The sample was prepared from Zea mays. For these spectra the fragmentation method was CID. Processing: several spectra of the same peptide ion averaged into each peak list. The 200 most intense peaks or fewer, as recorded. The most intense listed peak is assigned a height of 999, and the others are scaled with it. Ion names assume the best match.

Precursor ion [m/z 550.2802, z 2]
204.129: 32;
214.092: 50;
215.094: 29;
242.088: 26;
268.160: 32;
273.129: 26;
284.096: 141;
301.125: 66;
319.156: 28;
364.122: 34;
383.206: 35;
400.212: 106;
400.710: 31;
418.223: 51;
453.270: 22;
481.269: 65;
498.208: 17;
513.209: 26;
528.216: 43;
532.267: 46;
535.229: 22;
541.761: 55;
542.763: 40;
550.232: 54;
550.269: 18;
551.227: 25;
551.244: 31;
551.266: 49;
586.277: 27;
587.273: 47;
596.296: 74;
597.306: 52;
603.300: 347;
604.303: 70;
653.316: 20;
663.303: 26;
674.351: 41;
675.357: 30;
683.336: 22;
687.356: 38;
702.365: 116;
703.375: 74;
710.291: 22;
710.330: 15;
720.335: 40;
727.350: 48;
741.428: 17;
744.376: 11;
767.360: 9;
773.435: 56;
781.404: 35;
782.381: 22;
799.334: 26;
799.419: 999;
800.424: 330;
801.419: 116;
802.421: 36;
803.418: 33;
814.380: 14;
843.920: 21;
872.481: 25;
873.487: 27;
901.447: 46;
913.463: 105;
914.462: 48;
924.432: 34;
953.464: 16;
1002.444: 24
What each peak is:
y2	204.129
y3	319.156
y4	418.223
y5	532.267
y6	603.300
y7	702.365
y8	799.419
y8(2+)	400.212
y9	913.463
b2	301.125
y6-NH3	586.277
y8-NH3	782.381
b2-NH3	284.096
a2	273.129
parent-NH3(2+)	541.761
parent(2+)	550.269
internal PVA	268.160
internal PVANV	481.269
internal PVANVD	596.296
y8(2+) iso1	400.710
internal PVANVD iso1	597.306
y6 iso1	604.303
y7 iso1	703.375
y8 iso1	800.424
y8 iso2	801.419
y8 iso3	802.421
y9 iso1	914.462
First choice: WNPVANVDGK, 0.99
PTMs: none | Calculated monoisotopic mass: 1098.5458 Da | Share of listed intensity explained: 71% | Backbone bonds with an ion: 8 of 9